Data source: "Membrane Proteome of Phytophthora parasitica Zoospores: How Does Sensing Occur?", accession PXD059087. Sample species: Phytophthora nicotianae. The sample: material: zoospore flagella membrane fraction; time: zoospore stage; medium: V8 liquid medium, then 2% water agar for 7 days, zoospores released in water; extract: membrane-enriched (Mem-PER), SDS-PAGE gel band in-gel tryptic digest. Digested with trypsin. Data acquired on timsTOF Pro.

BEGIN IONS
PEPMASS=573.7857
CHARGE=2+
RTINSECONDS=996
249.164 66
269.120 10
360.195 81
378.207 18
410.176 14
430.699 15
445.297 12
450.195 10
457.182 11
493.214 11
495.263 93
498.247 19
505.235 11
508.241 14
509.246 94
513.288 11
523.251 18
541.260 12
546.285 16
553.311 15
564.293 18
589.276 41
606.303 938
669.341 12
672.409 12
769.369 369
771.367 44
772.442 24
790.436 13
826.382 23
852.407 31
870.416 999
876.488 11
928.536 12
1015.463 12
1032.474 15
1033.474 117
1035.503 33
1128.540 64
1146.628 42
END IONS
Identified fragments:
509.246 y4
606.303 y5
769.369 y6
870.416 y7
1033.474 y8
378.207 b3
541.260 b4
589.276 y5-NH3
852.407 y7-H2O
1015.463 y8-H2O
508.241 y8-H2O^2
360.195 b3-H2O
523.251 b4-H2O
249.164 a2
Best hit: LYTYPGNYR
Certainty: secure
Monoisotopic mass: 1145.5506 Da
Intensity explained: 83%
Cleavages seen: 5 of 8
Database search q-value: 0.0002
Residues whose order the peaks leave open: G6-R9